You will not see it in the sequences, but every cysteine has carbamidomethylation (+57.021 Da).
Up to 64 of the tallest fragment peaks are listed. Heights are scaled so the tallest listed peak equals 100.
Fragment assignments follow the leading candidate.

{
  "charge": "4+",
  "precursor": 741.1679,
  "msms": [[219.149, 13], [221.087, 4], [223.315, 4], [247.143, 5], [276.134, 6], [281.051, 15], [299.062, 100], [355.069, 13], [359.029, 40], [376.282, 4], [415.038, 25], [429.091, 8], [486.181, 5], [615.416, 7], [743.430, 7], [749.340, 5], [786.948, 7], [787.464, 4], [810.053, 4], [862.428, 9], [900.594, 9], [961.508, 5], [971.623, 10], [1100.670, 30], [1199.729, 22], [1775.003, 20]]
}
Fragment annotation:
| m/z | ion |
|---|---|
| 615.416 | y5 |
| 900.594 | y8 |
| 971.623 | y9 |
| 1100.670 | y10 |
| 1199.729 | y11 |
| 743.430 | y15 2+ |
| 786.948 | y16 2+ |
| 1775.003 | y18 |
| 247.143 | b2 |
| 749.340 | b7 |
| 862.428 | b8 |
| 961.508 | b9 |
| 219.149 | a2 |
Candidate: VFQTTGDIVLLTTSGTGAVEASVVNLIKK
Reliability: probable
Modified residues: none; Molecular formula: C132H225N33O43; Theoretical neutral mass: 2960.6434 Da; Error: -0.3 ppm; Intensity explained: 39%; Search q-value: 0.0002; Protein: Uncharacterized aminotransferase OR putativesoluble hydrogenase, small subunit (NVIE_011960, A0A060HFQ8); Organism: Nitrososphaera viennensis; Stretches of unproven order: V1-F2, Q3-D7, G15-A18, S22-V24, N25-K29

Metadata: The sample under study is from Nitrososphaera viennensis EN76. The sample: strain: EN76; material: cells; treatment: copper limitation (TETA chelator); time: 13 days; extract: TRIzol protein extract. The protease here was trypsin. Source instrument: Q Exactive Plus. Peaks come from MaxQuant's processed lists, in which most multiply charged fragments are given as 1+.